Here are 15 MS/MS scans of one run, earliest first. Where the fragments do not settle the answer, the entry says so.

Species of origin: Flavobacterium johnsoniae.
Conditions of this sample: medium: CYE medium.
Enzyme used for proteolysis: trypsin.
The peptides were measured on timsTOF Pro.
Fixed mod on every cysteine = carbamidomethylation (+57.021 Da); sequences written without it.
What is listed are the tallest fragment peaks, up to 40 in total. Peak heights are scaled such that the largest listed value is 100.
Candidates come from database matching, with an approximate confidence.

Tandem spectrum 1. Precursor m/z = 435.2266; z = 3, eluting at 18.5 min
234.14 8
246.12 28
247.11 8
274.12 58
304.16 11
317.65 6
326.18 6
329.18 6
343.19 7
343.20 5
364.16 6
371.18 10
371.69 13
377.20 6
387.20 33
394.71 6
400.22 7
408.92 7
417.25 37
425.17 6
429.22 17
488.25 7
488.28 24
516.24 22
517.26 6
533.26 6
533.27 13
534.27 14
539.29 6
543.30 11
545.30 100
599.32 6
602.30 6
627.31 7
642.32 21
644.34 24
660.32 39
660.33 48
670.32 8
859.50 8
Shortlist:
- QYIE(-18.01)KDGALER, 75%
Ions assigned: y5 = 545.30, b2-H2O = 274.12, y6 = 660.33, y3 = 417.25, b3-H2O = 387.20, y4 = 488.28, b5 = 644.34, b4 = 516.24, y6-H2O = 642.32, p-H2O+++ = 429.22, y2 = 304.16, b6-H2O++ = 371.18, y3-NH3 = 400.22, b5-NH3 = 627.31, y7++ = 394.71

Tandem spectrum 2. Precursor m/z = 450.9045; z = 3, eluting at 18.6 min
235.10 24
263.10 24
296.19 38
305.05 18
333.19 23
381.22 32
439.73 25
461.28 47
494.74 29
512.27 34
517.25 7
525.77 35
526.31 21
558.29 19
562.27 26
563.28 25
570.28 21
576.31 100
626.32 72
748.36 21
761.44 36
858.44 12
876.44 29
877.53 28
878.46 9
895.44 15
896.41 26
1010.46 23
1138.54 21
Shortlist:
- VLDFN(+0.98)GKDTGRK, 98%
Ions assigned: y5 = 576.31, y11++ = 626.32, y4 = 461.28, y7 = 761.44, y9++ = 512.27, y7++ = 381.22, y8 = 876.44, int(DF) = 263.10, y10 = 1138.54, y5-H2O = 558.29, y8-H2O = 858.44

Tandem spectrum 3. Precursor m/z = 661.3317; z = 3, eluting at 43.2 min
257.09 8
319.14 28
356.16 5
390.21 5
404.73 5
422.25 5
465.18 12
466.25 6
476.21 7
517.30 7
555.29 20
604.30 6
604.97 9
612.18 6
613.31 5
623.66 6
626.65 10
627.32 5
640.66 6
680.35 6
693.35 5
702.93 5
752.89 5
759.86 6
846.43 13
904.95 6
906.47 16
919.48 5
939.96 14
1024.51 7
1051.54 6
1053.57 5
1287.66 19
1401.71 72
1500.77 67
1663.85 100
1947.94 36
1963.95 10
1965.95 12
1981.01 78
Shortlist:
- NGFYVGGHVGADKYELQK, 90%
Ions assigned: y15 = 1663.85, y13 = 1401.71, y14 = 1500.77, b3 = 319.14, y15+++ = 555.29, y11 = 1287.66, y7-NH3 = 906.47, b4-NH3 = 465.18, y4 = 517.30, y5 = 680.35, y9 = 1051.54, y6++ = 404.73

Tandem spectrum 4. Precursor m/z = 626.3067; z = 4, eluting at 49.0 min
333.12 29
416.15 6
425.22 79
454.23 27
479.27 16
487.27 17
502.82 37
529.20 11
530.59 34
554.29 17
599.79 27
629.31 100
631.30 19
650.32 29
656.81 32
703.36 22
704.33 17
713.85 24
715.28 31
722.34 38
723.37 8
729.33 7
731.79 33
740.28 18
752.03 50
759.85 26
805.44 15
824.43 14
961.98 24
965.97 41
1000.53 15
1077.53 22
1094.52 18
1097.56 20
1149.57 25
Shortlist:
- AGANYNINEKHNVYVNAGFYSR via the M+1 peak, 35%
- AGANYNINEKHN(+0.98)VYVNAGFYSR, 5%
Ions assigned, taking the likeliest candidate: y5 = 629.31, y3 = 425.22, y12++ = 713.85, y18++ = 1094.52, b7 = 704.33, int(KHNV) = 479.27

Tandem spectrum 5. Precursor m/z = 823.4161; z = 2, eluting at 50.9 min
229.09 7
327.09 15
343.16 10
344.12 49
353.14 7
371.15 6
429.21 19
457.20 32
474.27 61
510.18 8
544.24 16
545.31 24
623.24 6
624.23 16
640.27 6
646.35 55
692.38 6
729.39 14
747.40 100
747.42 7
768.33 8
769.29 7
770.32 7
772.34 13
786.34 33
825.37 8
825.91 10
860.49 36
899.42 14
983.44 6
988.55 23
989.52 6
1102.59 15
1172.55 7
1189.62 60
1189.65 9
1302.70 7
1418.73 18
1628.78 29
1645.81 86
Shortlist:
- NNDISNQLTTAGELR, 99%
Ions assigned: y7 = 747.40, p = 1645.81, y4 = 474.27, y11 = 1189.62, y6 = 646.35, b3 = 344.12, y8 = 860.49, b7 = 786.34, b4 = 457.20, y5 = 545.31, y9 = 988.55, a4 = 429.21, b5 = 544.24, y10 = 1102.59, b3-NH3 = 327.09, y7-H2O = 729.39, b8 = 899.42, b7-H2O = 768.33, y12 = 1302.70, b2 = 229.09, b11 = 1172.55, b6-H2O = 640.27, b9-NH3 = 983.44

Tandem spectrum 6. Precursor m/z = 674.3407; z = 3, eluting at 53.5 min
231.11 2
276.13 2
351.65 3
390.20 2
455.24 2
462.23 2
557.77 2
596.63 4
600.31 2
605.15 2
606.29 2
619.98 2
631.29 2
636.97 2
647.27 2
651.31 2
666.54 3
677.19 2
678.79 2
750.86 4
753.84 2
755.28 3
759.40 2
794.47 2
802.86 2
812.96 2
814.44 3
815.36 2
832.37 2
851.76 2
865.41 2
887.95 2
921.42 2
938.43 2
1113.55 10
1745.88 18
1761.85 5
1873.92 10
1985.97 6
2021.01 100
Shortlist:
- FQDFNKKPSDYYELVK, 60%
Ions assigned: p = 2021.01, y14 = 1745.88, y9 = 1113.55, y15 = 1873.92, y6 = 814.44, b2 = 276.13

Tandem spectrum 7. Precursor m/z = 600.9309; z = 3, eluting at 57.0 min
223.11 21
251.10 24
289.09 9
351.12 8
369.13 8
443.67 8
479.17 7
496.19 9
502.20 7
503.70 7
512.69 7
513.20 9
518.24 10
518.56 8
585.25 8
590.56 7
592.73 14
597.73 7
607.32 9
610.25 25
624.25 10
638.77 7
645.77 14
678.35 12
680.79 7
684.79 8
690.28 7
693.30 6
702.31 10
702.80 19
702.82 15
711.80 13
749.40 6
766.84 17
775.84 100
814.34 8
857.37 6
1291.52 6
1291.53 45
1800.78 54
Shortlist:
- SYFIADESTAAGQQFK and a calcium ion in place of two protons (+37.947 Da), position not fixed by the fragments, 90%
Ions assigned: y14++ = 775.84, p = 1800.78, y11++ = 610.25, b2 = 251.10, a2 = 223.11, y14-H2O++ = 766.84, y12++ = 645.77, y6 = 678.35, y13++ = 702.31, y5 = 607.32, y7 = 749.40, y13-H2O++ = 693.30, y15++ = 857.37

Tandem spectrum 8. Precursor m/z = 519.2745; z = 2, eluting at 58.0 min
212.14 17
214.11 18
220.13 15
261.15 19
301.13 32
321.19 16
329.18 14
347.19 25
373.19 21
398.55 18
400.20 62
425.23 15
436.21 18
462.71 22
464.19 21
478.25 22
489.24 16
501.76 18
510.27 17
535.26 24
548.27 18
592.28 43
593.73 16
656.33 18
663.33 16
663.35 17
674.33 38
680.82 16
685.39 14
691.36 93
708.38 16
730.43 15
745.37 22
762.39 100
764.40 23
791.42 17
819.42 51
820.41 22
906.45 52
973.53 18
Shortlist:
- KYWNVAGSL, 99%
Ions assigned: b6 = 762.39, b5 = 691.36, b8 = 906.45, b7 = 819.42, b4 = 592.28, b5-NH3 = 674.33, int(WN) = 301.13, y4 = 347.19, b6-NH3 = 745.37, b3 = 478.25, b6-NH3++ = 373.19, p-H2O++ = 510.27, a7 = 791.42, y4-H2O = 329.18

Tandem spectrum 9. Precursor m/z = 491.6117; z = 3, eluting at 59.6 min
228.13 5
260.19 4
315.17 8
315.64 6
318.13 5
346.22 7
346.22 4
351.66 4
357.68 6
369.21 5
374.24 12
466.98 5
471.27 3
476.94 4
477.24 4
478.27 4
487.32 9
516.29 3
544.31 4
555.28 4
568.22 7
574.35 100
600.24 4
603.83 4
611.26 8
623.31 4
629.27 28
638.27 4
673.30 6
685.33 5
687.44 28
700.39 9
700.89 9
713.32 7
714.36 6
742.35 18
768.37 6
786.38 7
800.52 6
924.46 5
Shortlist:
- T(-18.01)TGMKGDIISLNLK, 15%
- TT(-18.01)GMKGDIISLNLK, 15%
- TTGMKGD(-18.01)IISLNLK, 10%
Positional isomers that this scan does not fully resolve.
Ions assigned, taking the likeliest candidate: y5 = 574.35, y6 = 687.44, y3 = 374.24, y4 = 487.32, int(SLN) = 315.17, b8 = 786.38, y7 = 800.52, b8-H2O = 768.37, b7 = 673.30, y2 = 260.19

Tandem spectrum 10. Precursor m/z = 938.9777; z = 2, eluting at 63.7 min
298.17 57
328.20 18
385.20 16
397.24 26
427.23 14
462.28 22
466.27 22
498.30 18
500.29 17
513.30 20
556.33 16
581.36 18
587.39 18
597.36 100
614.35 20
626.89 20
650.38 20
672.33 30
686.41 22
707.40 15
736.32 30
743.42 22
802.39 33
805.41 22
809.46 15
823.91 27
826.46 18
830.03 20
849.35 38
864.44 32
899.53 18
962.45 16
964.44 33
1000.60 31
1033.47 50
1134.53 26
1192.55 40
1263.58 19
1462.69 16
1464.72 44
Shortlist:
- ITTVTVAGTAIDCLNN(+0.98)GR, 75%
- ITTVTVAGTAIDCLN(+0.98)NGR, 15%
Positional isomers that this scan does not fully resolve.
Ions assigned, taking the likeliest candidate: b6-H2O = 597.36, b3-H2O = 298.17, y9 = 1033.47, y7 = 849.35, y13-H2O++ = 672.33, b4-H2O = 397.24, y10 = 1134.53, b7 = 686.41, b8 = 743.42, b5-H2O = 498.30, b9-H2O = 826.46, y14 = 1462.69, y8 = 962.45

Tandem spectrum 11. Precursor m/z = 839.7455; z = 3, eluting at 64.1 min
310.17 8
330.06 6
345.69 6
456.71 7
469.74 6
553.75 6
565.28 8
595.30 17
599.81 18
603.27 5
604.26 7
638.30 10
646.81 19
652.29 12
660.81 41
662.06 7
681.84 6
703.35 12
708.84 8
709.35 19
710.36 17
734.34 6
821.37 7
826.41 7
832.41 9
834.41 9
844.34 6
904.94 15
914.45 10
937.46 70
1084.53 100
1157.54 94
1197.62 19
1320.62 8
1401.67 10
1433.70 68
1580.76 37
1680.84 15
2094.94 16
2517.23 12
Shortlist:
- VTIKDDQNNEYLFVENN(+0.98)GIYK, 85%
Ions assigned: y9 = 1084.53, b10 = 1157.54, y8 = 937.46, b12 = 1433.70, b11++ = 660.81, b13 = 1580.76, y10 = 1197.62, y6 = 709.35, y5 = 595.30, b18 = 2094.94, b15++ = 904.94, b11-NH3++ = 652.29, b8 = 914.45, b12-NH3++ = 708.84, b11 = 1320.62, y7-NH3 = 821.37

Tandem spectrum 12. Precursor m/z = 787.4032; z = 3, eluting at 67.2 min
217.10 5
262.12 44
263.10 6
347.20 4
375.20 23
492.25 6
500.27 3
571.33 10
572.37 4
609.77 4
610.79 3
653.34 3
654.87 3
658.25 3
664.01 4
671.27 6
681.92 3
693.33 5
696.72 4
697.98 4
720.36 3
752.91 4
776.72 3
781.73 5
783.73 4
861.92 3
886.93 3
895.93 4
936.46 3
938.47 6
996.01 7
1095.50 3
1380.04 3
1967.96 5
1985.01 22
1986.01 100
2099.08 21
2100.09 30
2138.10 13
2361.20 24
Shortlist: none found

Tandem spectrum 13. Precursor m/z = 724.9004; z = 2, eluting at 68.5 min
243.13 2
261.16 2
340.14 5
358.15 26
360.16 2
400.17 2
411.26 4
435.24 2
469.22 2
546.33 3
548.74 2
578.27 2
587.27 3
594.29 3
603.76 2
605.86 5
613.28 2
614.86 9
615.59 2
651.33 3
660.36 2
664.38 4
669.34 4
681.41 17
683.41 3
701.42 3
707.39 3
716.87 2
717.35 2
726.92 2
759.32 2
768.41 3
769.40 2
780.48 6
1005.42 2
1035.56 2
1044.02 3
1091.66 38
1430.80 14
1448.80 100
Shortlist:
- GYHPTIVPAPIQR, 65%
Ions assigned: p = 1448.80, y10 = 1091.66, b3 = 358.15, y6 = 681.41, y11++ = 614.86, y7 = 780.48, y11-H2O++ = 605.86, b3-H2O = 340.14, int(PTIV) = 411.26, b6 = 669.34, y6-NH3 = 664.38, y10++ = 546.33, b7 = 768.41, b6-H2O = 651.33

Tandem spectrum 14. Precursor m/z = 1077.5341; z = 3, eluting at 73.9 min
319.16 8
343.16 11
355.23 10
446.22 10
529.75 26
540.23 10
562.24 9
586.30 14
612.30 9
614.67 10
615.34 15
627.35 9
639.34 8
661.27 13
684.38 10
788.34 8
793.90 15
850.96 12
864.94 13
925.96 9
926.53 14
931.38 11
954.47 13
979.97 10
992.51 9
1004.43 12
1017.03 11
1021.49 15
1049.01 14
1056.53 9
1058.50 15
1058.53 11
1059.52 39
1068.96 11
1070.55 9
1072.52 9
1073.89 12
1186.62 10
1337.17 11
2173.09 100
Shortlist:
- VVNVGKDLTTAGASASDIMNN(+0.98)IPSVNVDQDGK, 30%
- VVNVGKDLTTAGASASDIMN(+0.98)NIPSVNVDQDGK, 20%
Positional isomers that this scan does not fully resolve.
Ions assigned, taking the likeliest candidate: b22 = 2173.09, y10++ = 529.75, b17++ = 793.90, y10 = 1058.50, b21-H2O++ = 1021.49, b9 = 926.53, y11++ = 586.30, b15-NH3++ = 684.38, y5 = 562.24, int(PSVNVD) = 612.30, y3 = 319.16

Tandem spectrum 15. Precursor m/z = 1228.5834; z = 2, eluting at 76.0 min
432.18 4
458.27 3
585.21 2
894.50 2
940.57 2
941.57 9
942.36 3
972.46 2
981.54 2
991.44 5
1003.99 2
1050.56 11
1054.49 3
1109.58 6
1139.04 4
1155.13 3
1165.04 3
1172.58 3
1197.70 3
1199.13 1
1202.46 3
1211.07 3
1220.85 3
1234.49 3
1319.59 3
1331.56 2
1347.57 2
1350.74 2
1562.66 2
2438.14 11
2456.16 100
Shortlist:
- N(+0.98)GTDVDQNNFQIQSGSFETLIK, 30%
- NGTDVDQN(+0.98)NFQIQSGSFETLIK, 10%
- NGTDVDQNN(+0.98)FQIQSGSFETLIK, 5%
- NGTDVDQ(+0.98)NNFQIQSGSFETLIK, 5%
Positional isomers that this scan does not fully resolve.
Ions assigned, taking the likeliest candidate: p = 2456.16, y10 = 1109.58, b11 = 1234.49, a12 = 1319.59, y8 = 894.50, b6-H2O = 585.21, y12 = 1350.74, y9 = 981.54, b12 = 1347.57, b14 = 1562.66